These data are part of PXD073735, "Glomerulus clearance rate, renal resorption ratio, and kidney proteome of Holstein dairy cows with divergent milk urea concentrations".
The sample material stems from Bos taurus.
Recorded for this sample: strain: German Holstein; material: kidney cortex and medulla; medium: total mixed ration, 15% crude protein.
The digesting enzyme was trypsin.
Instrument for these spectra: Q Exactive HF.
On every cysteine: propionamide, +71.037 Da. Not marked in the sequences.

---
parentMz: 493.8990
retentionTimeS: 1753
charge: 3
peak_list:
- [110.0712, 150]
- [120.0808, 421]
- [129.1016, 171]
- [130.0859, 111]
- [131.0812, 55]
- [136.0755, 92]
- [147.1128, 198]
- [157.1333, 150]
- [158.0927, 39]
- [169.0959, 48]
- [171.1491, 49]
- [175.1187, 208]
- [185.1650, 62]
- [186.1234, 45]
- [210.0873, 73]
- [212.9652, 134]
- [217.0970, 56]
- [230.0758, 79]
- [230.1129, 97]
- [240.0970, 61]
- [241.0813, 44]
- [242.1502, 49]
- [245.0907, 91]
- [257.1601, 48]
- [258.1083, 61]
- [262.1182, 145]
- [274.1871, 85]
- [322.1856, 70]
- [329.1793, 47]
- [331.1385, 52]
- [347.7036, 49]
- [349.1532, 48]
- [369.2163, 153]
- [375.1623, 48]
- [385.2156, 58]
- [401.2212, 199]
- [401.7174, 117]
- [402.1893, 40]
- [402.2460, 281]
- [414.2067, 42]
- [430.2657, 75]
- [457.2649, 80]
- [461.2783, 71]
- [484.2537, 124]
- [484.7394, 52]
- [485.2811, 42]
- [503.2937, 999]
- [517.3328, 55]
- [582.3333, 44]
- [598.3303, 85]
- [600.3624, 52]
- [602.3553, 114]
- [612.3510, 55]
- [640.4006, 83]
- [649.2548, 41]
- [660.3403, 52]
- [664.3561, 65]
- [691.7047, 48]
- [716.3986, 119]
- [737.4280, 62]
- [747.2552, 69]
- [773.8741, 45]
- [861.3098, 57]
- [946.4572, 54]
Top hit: FNSANDDNVTQVR, firm, 99%
Modified residues: none
Molecular formula: C60H94N20O24
Error: +0.1 ppm
Explained intensity: 49%
Cleavages seen: 10 of 12
From protein: Catalase (CAT, P00432)
Location: 432-444
Protein's organism: Bos taurus
Observed mass: 1478.675 Da
Peak labels:
  175.1187 y1 +R
  274.1871 y2 +V
  402.2460 y3 +Q
  503.2937 y4 +T
  602.3553 y5 +V
  716.3986 y6 +N
  946.4572 y8 +DD
  262.1182 b2 +FN
  349.1532 b3 +S
  649.2548 b6 +AND
  158.0927 y1-NH3
  257.1601 y2-NH3
  385.2156 y3-NH3
  485.2811 y4-H2O
  245.0907 b2-NH3
  331.1385 b3-H2O
  747.2552 b7-NH3
  861.3098 b8-NH3
  230.0758 ND internal
  230.1129 TQ internal
  329.1793 VTQ internal
  120.0808 imm(F)